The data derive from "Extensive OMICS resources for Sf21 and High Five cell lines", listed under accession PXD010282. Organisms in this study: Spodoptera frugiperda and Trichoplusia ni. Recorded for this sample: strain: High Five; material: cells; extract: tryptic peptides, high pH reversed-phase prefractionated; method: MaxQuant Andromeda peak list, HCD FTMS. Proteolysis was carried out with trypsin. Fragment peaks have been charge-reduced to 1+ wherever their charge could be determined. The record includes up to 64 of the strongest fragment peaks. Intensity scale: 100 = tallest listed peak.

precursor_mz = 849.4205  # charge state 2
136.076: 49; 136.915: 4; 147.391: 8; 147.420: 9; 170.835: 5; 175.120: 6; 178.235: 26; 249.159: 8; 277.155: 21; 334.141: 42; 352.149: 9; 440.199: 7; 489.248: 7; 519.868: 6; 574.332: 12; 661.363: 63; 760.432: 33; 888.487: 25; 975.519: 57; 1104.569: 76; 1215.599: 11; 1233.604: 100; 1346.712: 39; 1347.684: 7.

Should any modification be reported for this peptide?
No, there is none to report.

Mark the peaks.
- 175.120: y1 +R
- 574.332: y5
- 661.363: y6 +S
- 760.432: y7 +V
- 888.487: y8 +Q
- 975.519: y9 +S
- 1104.569: y10 +E
- 1233.604: y11 +E
- 1346.712: y12 +L
- 352.149: b3 +STY
- 1215.599: y11-H2O
- 334.141: b3-H2O
- 249.159: int. YL-CO
- 277.155: int. YL
- 136.076: immonium Y

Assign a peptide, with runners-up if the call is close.
  STYLEESQVSGTLQR 99%

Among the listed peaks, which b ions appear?
b3.

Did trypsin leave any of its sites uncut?
Missed sites: 0.

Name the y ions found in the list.
y1, y5, y6, y7, y8, y9, y10, y11 and y12.

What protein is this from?
Translin-associated factor X-interacting protein 1-like (LOC113505361, A0A7E5WU74, Trichoplusia ni), residues 102 to 116.